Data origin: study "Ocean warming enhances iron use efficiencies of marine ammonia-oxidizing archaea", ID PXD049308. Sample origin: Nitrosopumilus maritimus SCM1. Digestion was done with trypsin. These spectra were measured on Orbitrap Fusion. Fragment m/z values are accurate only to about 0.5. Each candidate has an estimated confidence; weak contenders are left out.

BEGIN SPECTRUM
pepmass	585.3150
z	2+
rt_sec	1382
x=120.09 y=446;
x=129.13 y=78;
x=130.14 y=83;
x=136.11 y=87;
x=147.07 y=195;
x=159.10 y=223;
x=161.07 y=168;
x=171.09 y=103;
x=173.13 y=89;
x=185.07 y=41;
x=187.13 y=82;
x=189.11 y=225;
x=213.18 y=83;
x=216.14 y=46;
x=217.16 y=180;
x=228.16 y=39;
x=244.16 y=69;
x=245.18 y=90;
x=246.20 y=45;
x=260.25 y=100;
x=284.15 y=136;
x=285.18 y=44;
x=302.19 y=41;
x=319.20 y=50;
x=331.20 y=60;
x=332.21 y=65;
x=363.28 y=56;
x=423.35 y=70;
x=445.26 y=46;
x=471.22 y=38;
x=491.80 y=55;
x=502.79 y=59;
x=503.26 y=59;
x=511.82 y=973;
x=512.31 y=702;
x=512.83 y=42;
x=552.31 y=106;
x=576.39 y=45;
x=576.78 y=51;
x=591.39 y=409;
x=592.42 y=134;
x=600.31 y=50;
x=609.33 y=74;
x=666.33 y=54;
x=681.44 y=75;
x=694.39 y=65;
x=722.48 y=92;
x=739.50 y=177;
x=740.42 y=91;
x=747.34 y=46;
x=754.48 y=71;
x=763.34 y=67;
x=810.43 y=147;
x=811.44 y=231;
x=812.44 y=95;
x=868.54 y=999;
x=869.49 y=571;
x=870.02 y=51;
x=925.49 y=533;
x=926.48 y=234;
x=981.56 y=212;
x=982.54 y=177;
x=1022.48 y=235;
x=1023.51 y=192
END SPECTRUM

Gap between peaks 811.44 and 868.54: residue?
A difference of 57.10 is observed; it matches glycine (G), residue mass 57.02.

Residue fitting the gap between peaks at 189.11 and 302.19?
The gap equals 113.08 and corresponds to leucine or isoleucine (L/I), which has a residue mass of 113.08.

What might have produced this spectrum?
1) TSIGGYPYALK (confident)

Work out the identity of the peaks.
[(129.13, "y1-H2O"), (130.14, "y1-NH3"), (136.11, "imm. Y"), (147.07, "y1"), (161.07, "a2"), (171.09, "b2-H2O"), (189.11, "b2"), (260.25, "y2"), (284.15, "b3-H2O"), (302.19, "b3"), (576.39, "precursor-H2O(2+)"), (591.39, "y5"), (592.42, "y5+i"), (754.48, "y6"), (811.44, "y7"), (812.44, "y7+i"), (868.54, "y8"), (869.49, "y8+i"), (981.56, "y9")]